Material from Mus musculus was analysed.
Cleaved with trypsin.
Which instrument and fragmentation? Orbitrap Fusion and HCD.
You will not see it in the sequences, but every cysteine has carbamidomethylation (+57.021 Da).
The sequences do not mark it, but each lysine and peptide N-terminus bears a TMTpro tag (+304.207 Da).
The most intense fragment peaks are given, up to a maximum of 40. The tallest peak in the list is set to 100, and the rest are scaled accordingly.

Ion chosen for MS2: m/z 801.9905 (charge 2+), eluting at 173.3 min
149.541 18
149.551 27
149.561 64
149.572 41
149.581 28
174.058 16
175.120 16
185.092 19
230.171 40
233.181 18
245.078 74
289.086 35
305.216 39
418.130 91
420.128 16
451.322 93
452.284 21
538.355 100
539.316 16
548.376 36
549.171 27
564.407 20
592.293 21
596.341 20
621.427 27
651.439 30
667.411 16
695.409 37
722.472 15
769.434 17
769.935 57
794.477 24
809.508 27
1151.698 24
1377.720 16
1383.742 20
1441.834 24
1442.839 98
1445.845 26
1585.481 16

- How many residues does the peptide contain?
  Its length is 10 residues.

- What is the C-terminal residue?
  Lysine, K.

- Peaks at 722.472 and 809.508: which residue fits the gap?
  Spacing 87.036 -> serine (S), residue mass 87.032.

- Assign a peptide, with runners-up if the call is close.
  FSGVVSTGLK [almost certain, 99%]

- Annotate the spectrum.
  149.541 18 ?
149.551 27 ?
149.561 64 ?
149.572 41 ?
149.581 28 ?
174.058 16 ?
175.120 16 ?
185.092 19 ?
230.171 40 ?
233.181 18 ?
245.078 74 ?
289.086 35 ?
305.216 39 cleaved tag
418.130 91 ?
420.128 16 ?
451.322 93 y1
452.284 21 b1
538.355 100 ?
539.316 16 b2
548.376 36 ?
549.171 27 ?
564.407 20 y2
592.293 21 ?
596.341 20 b3
621.427 27 y3
651.439 30 ?
667.411 16 a4
695.409 37 b4
722.472 15 y4
769.434 17 ?
769.935 57 ?
794.477 24 b5
809.508 27 y5
1151.698 24 y9
1377.720 16 ?
1383.742 20 ?
1441.834 24 ?
1442.839 98 ?
1445.845 26 ?
1585.481 16 ?

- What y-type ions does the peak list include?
  y1, y2, y3, y4, y5 and y9.

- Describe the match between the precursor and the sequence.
  That is an error of +1.7 ppm, since the calculated m/z is 801.9892.

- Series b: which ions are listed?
  b1, b2, b3, b4 and b5.

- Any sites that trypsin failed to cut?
  Zero missed sites.